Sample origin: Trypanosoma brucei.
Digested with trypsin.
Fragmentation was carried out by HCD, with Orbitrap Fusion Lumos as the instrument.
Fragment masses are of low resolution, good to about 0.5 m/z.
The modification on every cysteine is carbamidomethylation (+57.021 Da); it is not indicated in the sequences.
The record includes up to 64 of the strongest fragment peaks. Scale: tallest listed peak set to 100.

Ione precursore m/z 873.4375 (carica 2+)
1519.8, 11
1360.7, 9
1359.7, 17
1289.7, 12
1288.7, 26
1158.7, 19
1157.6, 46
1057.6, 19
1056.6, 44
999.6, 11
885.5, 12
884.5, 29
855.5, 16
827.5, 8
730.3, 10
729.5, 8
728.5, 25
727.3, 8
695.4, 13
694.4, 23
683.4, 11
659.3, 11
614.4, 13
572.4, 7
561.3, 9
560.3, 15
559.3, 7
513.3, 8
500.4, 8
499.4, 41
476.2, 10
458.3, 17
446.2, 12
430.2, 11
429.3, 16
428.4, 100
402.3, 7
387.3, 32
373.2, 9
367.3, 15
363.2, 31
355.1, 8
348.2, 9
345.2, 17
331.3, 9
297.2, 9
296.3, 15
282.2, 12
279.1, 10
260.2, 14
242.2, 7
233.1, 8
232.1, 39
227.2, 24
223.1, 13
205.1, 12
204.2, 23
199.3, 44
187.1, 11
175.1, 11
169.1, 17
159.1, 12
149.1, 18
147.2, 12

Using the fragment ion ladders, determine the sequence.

A neutral mass of 1744.860 Da follows from the precursor at m/z 873.4375 with charge 2+.

The y ladder begins at 19.018 (water plus a proton) and is read from the C-terminus:
y1 147.2: +128.2 = K/Q
y2 260.2: +113.0 = L/I
y3 331.3: +71.1 = A
y4 428.4: +97.1 = P
y5 499.4: +71.0 = A
y6 614.4: +115.0 = D
y7 728.5: +114.1 = N
y8 827.5: +99.0 = V
y9 884.5: +57.0 = G
y10 999.6: +115.1 = D
y11 1056.6: +57.0 = G
y12 1157.6: +101.0 = T
y13 1288.7: +131.1 = M
y14 1359.7: +71.0 = A
y15 1519.8: +160.1 = C(+57.02)
Delta mass, final y ion to intact peptide (MH+): 226.1 = a gap that fits E + P, or L/I + L/I (order open)

The b series goes from the N-terminus, and its starting value is a proton (1.007):
b2 227.2: +226.2 = a gap that fits E + P, or L/I + L/I (order open)
b3 387.3: +160.1 = C(+57.02)
b4 458.3: +71.0 = A

From these steps alone: [gap 226.2]CAMTGDGVNDAPAL(K/Q). Mass does not tell L from I, so L stands for either.

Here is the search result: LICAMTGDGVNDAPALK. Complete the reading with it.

226.2 = LI (calculated 226.168)
The peptide's calculated mass is 1744.849 Da.

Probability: 0.99
Labelled peaks:
- y1, 147.2
- a2, 199.3
- b2, 227.2
- y2-H2O, 242.2
- y2, 260.2
- y3, 331.3
- b3, 387.3
- y4, 428.4
- y4 iso1, 429.3
- b4, 458.3
- y5, 499.4
- y5 iso1, 500.4
- b5-NH3, 572.4
- y6, 614.4
- y7, 728.5
- b7-NH3, 730.3
- y8, 827.5
- y9, 884.5
- y9 iso1, 885.5
- y10, 999.6
- y11, 1056.6
- y11 iso1, 1057.6
- y12, 1157.6
- y12 iso1, 1158.7
- y13, 1288.7
- y13 iso1, 1289.7
- y14, 1359.7
- y14 iso1, 1360.7
- y15, 1519.8